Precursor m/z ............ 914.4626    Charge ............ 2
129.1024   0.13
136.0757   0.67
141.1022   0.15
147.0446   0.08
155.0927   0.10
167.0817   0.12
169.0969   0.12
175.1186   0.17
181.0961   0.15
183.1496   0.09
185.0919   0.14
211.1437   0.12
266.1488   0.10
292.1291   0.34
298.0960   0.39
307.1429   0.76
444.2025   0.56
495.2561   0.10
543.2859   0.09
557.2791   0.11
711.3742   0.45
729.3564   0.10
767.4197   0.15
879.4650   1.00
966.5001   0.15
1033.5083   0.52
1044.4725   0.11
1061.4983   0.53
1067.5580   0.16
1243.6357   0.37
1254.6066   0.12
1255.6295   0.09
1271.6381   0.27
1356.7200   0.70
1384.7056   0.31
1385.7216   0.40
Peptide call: QRYWGC[+57.0215]PIPIIHC[+57.0215]K (confidence 90%)
PTMs: carbamidomethylation on C6 and carbamidomethylation on C13; Precursor error: +1.9 ppm; Matched intensity: 54%; Backbone bonds with an ion: 4 of 13; From protein: Leucine--tRNA ligase (leuS, A0A1I7NSD5); Protein positions: 439-452; Order not shown by the fragments: Q1-I8, P9-I10, C13-K14
Explained peaks: 307.1429 = y2; 1356.7200 = a11; 136.0757 = immonium Y; 444.2025 = y3; 1061.4983 = b8; 1033.5083 = a8; 1243.6357 = a10; 1384.7056 = b11; 1271.6381 = b10; 767.4197 = y6; 129.1024 = y1-H2O; 1254.6066 = b10-NH3; 1044.4725 = b8-NH3; 557.2791 = y4

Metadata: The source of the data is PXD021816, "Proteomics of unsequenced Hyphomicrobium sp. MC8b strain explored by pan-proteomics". The biological source of the sample is Hyphomicrobium sp. MC8b. Enzyme used for proteolysis: trypsin. Instrument used: Q Exactive HF.